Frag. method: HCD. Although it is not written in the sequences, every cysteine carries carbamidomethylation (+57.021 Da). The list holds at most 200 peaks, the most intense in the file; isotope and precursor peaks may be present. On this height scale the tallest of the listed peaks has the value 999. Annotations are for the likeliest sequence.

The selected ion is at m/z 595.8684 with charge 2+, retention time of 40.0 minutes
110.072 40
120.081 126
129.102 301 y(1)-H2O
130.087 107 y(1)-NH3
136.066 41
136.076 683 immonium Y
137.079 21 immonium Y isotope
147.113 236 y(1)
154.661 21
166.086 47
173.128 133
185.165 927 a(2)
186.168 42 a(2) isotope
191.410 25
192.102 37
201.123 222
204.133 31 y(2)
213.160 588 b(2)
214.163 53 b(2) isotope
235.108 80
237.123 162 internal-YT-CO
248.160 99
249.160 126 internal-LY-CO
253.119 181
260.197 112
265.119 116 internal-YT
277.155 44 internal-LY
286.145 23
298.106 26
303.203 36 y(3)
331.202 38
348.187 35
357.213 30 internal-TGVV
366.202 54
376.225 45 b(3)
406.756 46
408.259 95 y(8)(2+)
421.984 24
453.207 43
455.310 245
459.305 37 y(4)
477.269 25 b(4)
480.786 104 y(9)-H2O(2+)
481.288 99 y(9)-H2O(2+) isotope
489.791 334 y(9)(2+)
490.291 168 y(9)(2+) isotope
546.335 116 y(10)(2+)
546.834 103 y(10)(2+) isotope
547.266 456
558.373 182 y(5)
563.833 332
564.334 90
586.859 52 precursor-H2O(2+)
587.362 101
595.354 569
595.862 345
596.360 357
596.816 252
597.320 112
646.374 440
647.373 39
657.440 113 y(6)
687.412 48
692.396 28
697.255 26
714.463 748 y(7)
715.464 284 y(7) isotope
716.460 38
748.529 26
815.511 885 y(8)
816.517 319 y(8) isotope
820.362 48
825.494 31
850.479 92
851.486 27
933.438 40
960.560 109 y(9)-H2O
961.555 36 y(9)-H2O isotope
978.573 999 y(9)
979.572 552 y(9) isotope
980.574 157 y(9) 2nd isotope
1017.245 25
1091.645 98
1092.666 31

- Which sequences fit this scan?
  VLYTGVVRVGK
Certainty: 99%